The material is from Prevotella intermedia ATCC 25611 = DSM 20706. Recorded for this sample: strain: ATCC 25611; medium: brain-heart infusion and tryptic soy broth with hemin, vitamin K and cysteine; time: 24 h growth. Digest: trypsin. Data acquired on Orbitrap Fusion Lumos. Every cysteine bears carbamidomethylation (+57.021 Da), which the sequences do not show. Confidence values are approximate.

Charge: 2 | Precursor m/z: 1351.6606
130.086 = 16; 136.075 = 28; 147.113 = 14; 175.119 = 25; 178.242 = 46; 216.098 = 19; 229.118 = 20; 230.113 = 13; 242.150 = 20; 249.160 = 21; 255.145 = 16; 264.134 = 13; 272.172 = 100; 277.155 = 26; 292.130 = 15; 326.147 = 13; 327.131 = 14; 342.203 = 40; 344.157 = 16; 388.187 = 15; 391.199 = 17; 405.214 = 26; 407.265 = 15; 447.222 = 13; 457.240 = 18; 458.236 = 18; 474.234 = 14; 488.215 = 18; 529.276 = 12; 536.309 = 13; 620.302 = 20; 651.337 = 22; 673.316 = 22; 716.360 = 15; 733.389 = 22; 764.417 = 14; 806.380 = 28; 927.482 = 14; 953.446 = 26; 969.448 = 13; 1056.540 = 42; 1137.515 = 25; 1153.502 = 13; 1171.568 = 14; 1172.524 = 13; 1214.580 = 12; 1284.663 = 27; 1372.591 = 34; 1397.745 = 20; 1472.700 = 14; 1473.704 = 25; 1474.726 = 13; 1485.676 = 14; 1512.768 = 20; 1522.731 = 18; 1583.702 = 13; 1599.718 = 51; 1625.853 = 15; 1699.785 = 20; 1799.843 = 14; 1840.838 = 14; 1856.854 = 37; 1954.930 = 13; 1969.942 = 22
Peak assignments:
mz,ion
136.08,imm(Y)
175.12,y1
216.10,int NT
230.11,int TQ
242.15,int QL
249.16,a2
255.15,y2-NH3
272.17,y2
277.16,b2
292.13,int GYA
326.15,int NTQ-H2O
344.16,int NTQ
391.20,b3
457.24,int INTQ
458.24,y4
474.23,b4-H2O
529.28,y5
620.30,b5
716.36,b6-NH3
733.39,b6
806.38,y8
953.45,y9
1153.50,y10-H2O
1372.59,y12
1485.68,y13
1599.72,y14
1799.84,y16
1856.85,y17
1969.94,y18
Proposed peptide: YINTQLLGTVNLSNW(+31.99)FGGYAGEPR
Match confidence: 0.85
Chemical formula: C122H180N32O38; Precursor mass error: -2.6 ppm; Share of listed intensity explained: 51%; Backbone bonds with an ion: 15 of 23; Measured neutral mass: 2701.307 Da